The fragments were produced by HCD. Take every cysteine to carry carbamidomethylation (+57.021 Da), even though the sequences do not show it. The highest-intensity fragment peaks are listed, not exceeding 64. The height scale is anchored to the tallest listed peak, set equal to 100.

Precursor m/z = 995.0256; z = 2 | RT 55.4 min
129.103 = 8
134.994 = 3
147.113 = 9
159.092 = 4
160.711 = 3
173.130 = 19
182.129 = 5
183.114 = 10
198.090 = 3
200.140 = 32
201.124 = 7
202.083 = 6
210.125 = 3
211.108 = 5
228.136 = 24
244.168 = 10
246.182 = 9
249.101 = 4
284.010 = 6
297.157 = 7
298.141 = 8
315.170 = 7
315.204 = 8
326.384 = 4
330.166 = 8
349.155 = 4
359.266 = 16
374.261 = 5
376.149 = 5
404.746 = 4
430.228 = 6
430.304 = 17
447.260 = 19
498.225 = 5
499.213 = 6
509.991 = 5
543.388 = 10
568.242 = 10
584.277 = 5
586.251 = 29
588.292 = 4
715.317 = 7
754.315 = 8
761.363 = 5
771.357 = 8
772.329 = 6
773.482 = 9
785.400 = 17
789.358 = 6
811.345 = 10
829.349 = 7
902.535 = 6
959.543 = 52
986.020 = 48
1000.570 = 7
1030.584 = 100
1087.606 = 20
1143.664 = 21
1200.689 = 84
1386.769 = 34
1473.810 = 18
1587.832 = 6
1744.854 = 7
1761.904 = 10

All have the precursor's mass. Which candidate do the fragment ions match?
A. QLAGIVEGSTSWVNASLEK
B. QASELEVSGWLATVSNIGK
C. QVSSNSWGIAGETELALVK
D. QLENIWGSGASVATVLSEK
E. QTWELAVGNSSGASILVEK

Selected: C, QVSSNSWGIAGETELALVK. Count of matched b and y ions: 1 for A, 2 for B, 18 for C, 1 for D and 1 for E.

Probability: 0.99
Explained peaks: y10 1030.58 | y12 1200.69 | y9 959.54 | prec-H2O^2 986.02 | y13 1386.77 | a2 200.14 | b6-NH3 586.25 | b2 228.14 | y11 1143.66 | y14 1473.81 | y4 430.30 | y3 359.27 | y5 543.39 | y17 1761.90 | y2 246.18 | y1 147.11 | y7 773.48 | b3-NH3 298.14 | y1-H2O 129.10 | b3-H2O 297.16 | b3 315.17 | b8-NH3 829.35 | y15 1587.83 | b5-NH3 499.21 | y8 902.54 | b7 789.36 | int. SN 202.08 | b7-NH3 772.33 | int. SSNS 376.15 | a7 761.36 | b2-NH3 211.11 | imm. W 159.09 | b2-H2O 210.13